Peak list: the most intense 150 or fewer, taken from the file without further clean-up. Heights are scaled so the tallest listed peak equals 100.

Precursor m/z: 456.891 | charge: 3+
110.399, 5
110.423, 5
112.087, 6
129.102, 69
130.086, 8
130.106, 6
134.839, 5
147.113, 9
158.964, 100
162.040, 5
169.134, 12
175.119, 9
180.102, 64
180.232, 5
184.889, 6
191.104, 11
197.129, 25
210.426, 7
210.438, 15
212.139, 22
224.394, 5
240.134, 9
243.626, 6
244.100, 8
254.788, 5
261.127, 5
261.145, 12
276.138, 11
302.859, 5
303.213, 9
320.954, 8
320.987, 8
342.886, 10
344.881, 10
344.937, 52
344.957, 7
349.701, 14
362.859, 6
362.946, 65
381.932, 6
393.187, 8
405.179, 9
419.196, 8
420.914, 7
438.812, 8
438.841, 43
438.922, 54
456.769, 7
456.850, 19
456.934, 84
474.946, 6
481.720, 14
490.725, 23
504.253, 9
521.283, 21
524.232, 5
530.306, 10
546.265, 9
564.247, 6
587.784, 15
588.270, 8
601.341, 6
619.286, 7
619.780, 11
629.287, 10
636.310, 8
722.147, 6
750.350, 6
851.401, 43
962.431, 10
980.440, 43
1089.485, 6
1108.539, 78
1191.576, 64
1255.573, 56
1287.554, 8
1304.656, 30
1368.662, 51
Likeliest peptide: IM[+15.9949]KETNDW[+31.9898]RK
Match confidence: strong
Chemical formula: C57H93N17O20S | Monoisotopic mass: 1367.6503 Da | Explained intensity: 42% | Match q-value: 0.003 | Source protein: Putative membrane protein (NVIE_013870, A0A060HPZ7) | Protein positions: 65-74 | Order taken from the database: none
Matched peaks: immonium R-NH3 at 112.087 | y(1)-H2O at 129.102 | y(1)-NH3 at 130.086 | y(1)-H2O 13C at 130.106 | y(1) at 147.113 | b(2)-CH4SO at 197.129 | b(2) at 261.127 | y(3)^2+ at 261.145 | y(2) at 303.213 | internal M[+15.9949]KE at 405.179 | y(9)^3+ at 419.196 | y(7)-H2O^2+ at 481.720 | y(7)^2+ at 490.725 | y(3)-NH3 at 504.253 | y(3) at 521.283 | y(8)-NH3^2+ at 546.265 | y(4)-NH3 at 619.286 | y(9)-NH3^2+ at 619.780 | y(4) at 636.310 | y(5) at 750.350 | y(6) at 851.401 | y(7)-H2O at 962.431 | y(7) at 980.440 | y(8) at 1108.539 | y(9)-CH4SO at 1191.576 | y(9) at 1255.573 | parent at 1368.662

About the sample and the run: The analysed material came from Nitrososphaera viennensis EN76. Recorded for this sample: strain: EN76; material: membrane fraction; medium: freshwater medium with ammonium chloride and pyruvate; setting: continuous bioreactor culture; extract: n-dodecyl-beta-D-maltoside solubilised membrane proteins, gel bands. Digestion: trypsin. Data were collected on Q Exactive HF. Peaks come from MaxQuant's processed lists, in which most multiply charged fragments are given as 1+.